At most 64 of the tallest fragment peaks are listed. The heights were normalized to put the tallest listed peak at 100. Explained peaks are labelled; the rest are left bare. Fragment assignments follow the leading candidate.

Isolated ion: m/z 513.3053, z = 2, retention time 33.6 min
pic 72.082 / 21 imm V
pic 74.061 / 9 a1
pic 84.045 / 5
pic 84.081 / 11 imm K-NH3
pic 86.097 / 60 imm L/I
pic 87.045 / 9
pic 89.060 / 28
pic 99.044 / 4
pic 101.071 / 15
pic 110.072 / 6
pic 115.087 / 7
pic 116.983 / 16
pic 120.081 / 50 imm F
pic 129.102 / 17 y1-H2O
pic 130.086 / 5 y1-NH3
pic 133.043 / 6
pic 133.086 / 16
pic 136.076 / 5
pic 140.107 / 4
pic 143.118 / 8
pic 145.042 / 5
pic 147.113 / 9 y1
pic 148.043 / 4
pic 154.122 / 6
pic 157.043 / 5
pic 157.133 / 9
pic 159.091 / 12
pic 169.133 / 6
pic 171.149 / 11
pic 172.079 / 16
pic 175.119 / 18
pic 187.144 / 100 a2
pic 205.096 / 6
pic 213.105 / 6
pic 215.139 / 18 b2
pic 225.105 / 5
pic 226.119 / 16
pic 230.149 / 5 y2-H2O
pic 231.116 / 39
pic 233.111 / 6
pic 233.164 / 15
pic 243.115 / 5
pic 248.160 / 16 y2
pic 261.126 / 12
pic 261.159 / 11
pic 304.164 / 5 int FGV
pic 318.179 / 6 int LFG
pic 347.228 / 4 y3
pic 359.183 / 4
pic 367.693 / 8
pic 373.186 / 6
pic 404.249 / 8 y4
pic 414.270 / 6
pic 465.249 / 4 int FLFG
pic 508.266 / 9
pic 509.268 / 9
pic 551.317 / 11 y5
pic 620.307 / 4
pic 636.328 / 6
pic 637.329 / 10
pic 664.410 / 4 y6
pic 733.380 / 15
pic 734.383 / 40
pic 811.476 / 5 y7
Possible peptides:
#1 TLFLFGVTK, medium, 75%
#2 TLFIFGVTK, very low, 25%

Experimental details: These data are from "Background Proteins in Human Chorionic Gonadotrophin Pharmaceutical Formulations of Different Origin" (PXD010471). The specimen is from Homo sapiens. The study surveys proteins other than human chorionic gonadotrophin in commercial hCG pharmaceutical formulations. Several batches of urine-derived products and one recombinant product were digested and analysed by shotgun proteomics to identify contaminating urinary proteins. The peptides result from digestion with trypsin. Note that the data were acquired on Q Exactive with HCD fragmentation.